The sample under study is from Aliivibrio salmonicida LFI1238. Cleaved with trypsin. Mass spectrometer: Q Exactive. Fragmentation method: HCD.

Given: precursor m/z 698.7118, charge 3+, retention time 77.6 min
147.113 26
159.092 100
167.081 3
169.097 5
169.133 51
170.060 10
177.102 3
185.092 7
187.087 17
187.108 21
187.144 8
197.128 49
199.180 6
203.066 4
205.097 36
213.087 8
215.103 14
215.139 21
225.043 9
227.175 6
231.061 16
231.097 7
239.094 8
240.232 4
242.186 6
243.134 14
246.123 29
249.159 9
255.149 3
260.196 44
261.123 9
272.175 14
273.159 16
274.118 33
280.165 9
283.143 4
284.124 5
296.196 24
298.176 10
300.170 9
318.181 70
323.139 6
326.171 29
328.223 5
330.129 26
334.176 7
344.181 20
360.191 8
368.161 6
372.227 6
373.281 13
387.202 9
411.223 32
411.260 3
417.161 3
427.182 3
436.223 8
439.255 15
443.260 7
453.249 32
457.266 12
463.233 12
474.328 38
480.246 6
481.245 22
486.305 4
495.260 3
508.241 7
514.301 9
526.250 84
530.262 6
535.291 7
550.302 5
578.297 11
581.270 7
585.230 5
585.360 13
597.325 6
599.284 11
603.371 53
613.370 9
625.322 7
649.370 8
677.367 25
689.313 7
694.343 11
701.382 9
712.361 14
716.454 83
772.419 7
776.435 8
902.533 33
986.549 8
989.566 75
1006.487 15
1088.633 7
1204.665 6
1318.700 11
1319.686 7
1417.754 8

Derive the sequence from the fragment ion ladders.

Precursor (3+) at m/z 698.7118: neutral mass 2093.114 Da.

y ions, from the C-terminus, starting at water plus a proton (19.018):
y1 147.113: +128.095 = K
y2 260.196: +113.083 = L/I
y3 373.281: +113.085 = L/I
y4 474.328: +101.047 = T
y5 603.371: +129.043 = E
y6 716.454: +113.083 = L/I
y7 902.533: +186.079 = W
y8 989.566: +87.033 = S
y9 1088.633: +99.067 = V
y11 1318.700: +230.067 = tentatively D + D
y12 1417.754: +99.054 = V
Whole peptide (MH+) minus the last y ion: 676.37 = unidentified residues

With a proton (1.007) as the starting point, the b ladder from the N-terminus reads:
b2 205.097: +204.090 = a gap that fits F + G (order open)
b3 318.181: +113.084 = L/I
b4 481.245: +163.064 = Y
b5 578.297: +97.052 = P
b6 677.367: +99.070 = V
b7 776.435: +99.068 = V
b9 1006.487: +230.052 = tentatively D + D

What the steps support is <gap 204.090>LYPVV<gap 230.052>VSWLETLLK; they leave the rest open. Read L as L or I.

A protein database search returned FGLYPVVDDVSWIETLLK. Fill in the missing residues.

FG weighs 204.090, for the gap of 204.090.
DD weighs 230.054, for the gap of 230.052.
Peptide mass: 2093.108 Da (calculated).

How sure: high
Fragment annotation: 147.11 y1, 159.09 imm. W, 169.10 VS-H2O internal, 169.13 PV-CO internal, 177.10 a2, 187.09 b2-H2O, 187.11 VS internal, 187.14 y3 2+, 197.13 PV internal, 199.18 LL-CO internal, 203.07 DD-CO internal, 205.10 b2, 213.09 ET-H2O internal, 215.10 VD internal, 215.14 TL internal, 227.18 LL internal, 231.06 DD internal, 231.10 ET internal, 242.19 y2-H2O, 243.13 IE internal, 246.12 SW-CO internal, 260.20 y2, 261.12 YP internal, 274.12 SW internal, 296.20 PVV internal, 300.17 b3-H2O, 318.18 b3, 326.17 IET-H2O internal, 328.22 TLL internal, 330.13 VDD internal, 334.18 GLY internal, 344.18 IET internal, 360.19 YPV internal, 373.28 y3, 387.20 SWI internal, 411.22 PVVD internal, 417.16 DDVS internal, 443.26 y7-NH3 2+, 453.25 a4, 457.27 IETL internal, 463.23 b4-H2O, 474.33 y4, 481.25 b4, 526.25 PVVDD internal, 530.26 WIET internal, 550.30 a5, 578.30 b5, 585.36 y5-H2O, 603.37 y5, 625.32 PVVDDV internal, 649.37 a6, 677.37 b6, 716.45 y6, 776.44 b7, 902.53 y7, 989.57 y8, 1006.49 b9, 1088.63 y9, 1318.70 y11, 1417.75 y12